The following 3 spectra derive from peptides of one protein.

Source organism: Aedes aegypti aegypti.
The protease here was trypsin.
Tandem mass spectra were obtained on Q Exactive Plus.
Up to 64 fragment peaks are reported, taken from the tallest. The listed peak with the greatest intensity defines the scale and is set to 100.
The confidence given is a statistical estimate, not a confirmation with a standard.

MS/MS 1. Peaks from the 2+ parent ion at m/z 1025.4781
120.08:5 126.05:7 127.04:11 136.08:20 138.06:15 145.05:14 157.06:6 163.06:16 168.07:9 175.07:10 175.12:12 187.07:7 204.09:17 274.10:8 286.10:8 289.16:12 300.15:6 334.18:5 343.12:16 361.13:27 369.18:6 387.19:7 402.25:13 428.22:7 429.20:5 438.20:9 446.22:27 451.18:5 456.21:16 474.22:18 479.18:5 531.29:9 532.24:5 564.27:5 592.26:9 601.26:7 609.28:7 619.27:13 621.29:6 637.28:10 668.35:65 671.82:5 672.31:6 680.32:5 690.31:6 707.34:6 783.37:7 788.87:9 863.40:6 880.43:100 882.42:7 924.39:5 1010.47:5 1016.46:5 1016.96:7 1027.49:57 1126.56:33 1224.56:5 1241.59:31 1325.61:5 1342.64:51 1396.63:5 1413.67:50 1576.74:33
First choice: SSEGLYATDVFPDHEINR
Estimated probability: 99%
Explained peaks:
120.08 → immonium F
136.08 → immonium Y
157.06 → b2-H2O
175.07 → b2
175.12 → y1
187.07 → int EG
274.10 → int SEG
286.10 → b3-H2O
289.16 → y2
300.15 → int EGL
334.18 → int GLY
343.12 → b4-H2O
361.13 → b4
402.25 → y3
446.22 → a5
451.18 → int YATD
456.21 → b5-H2O
474.22 → b5
531.29 → y4
609.28 → a6
619.27 → b6-H2O
621.29 → y10^2
637.28 → b6
668.35 → y5
671.82 → y11^2
690.31 → b7-H2O
707.34 → y12^2
783.37 → y6
788.87 → y13^2
863.40 → y7-NH3
880.43 → y7
924.39 → b9
1010.47 → y8-NH3
1016.96 → precursor-NH3^2
1027.49 → y8
1126.56 → y9
1224.56 → y10-NH3
1241.59 → y10
1325.61 → y11-NH3
1342.64 → y11
1396.63 → y12-NH3
1413.67 → y12
1576.74 → y13

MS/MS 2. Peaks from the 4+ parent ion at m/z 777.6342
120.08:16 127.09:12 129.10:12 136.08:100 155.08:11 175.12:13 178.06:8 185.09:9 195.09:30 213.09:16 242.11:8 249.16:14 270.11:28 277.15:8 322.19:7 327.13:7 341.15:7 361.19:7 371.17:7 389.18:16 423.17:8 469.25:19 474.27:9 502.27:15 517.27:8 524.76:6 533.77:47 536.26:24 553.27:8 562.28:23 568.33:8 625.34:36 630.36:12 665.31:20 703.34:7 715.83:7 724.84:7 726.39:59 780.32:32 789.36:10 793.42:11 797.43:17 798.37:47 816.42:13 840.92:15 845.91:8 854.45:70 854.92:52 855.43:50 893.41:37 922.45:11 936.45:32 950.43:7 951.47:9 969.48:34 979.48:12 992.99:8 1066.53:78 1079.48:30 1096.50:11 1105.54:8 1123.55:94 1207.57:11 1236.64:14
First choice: GHGGNIEDIGEKPGSFIYIGPDGATGVFFR
Estimated probability: 99%
Explained peaks:
120.08 → immonium F
127.09 → int PG-CO
136.08 → immonium Y
155.08 → int PG
175.12 → y1
185.09 → int PD-CO
195.09 → b2
213.09 → int PD
242.11 → int PGS
249.16 → int IY-CO
270.11 → int GPD
277.15 → int IY
322.19 → y2
327.13 → int GPDG
341.15 → int PDGA
389.18 → int PGSF
423.17 → b5
469.25 → y3
502.27 → int PGSFI
524.76 → y10-H2O^2
533.77 → y10^2
536.26 → b6
553.27 → y11-H2O^2
562.28 → y11^2
568.33 → y4
625.34 → y5
665.31 → b7
715.83 → b15-H2O^2
724.84 → b15^2
726.39 → y6
780.32 → b8
789.36 → b16-H2O^2
797.43 → y7
798.37 → b16^2
845.91 → b17-H2O^2
854.45 → y8
854.92 → b17^2
893.41 → b9
936.45 → b18^2
950.43 → b10
951.47 → y9-H2O
969.48 → y9
992.99 → b19^2
1066.53 → y10
1079.48 → b11
1105.54 → y11-H2O
1123.55 → y11
1207.57 → b12
1236.64 → y12

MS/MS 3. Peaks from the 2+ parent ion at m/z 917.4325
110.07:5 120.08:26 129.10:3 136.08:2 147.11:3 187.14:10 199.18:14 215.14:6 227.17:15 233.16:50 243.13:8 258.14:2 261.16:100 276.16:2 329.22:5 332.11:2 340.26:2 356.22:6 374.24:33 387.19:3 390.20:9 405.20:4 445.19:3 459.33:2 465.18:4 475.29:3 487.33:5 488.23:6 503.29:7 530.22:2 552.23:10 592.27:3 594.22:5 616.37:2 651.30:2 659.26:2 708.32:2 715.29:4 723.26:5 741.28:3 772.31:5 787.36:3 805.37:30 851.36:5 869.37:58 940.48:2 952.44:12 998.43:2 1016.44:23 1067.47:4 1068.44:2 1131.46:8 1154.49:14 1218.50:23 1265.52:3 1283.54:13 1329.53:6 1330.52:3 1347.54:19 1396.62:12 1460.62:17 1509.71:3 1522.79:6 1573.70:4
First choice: FLILESDFPGYM[+15.9949]EEK
Estimated probability: 99%
Explained peaks:
120.08 → immonium F
129.10 → y1-H2O
136.08 → immonium Y
147.11 → y1
199.18 → int LI-CO
215.14 → int LE-CO
227.17 → int LI
233.16 → a2
243.13 → int LE
258.14 → y2-H2O
261.16 → b2
276.16 → y2
332.11 → int ESD
340.26 → int LIL
356.22 → int ILE
374.24 → b3
387.19 → y3-H2O
405.20 → y3
445.19 → int LESD
459.33 → a4
465.18 → int PGYM[+15.9949]
487.33 → b4
488.23 → y4-CH4SO
552.23 → y4
594.22 → int PGYM[+15.9949]E
616.37 → b5
651.30 → y5-CH4SO
708.32 → y6-CH4SO
715.29 → y5
723.26 → int PGYM[+15.9949]EE
772.31 → y6
787.36 → y13^2
805.37 → y7-CH4SO
851.36 → y7-H2O
869.37 → y7
952.44 → y8-CH4SO
998.43 → y8-H2O
1016.44 → y8
1067.47 → y9-CH4SO
1131.46 → y9
1154.49 → y10-CH4SO
1218.50 → y10
1283.54 → y11-CH4SO
1329.53 → y11-H2O
1330.52 → y11-NH3
1347.54 → y11
1396.62 → y12-CH4SO
1460.62 → y12
1509.71 → y13-CH4SO
1573.70 → y13

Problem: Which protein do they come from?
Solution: AAEL007096-PA (AaeL_AAEL007096, A0A1S4FFM5).

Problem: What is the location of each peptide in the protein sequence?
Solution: GHGGNIEDIGEKPGSFIYIGPDGATGVFFR (267-296), SSEGLYATDVFPDHEINR (323-340), FLILESDFPGYMEEK (341-355).

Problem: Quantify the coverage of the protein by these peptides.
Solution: 63 of 372 residues; coverage 17%.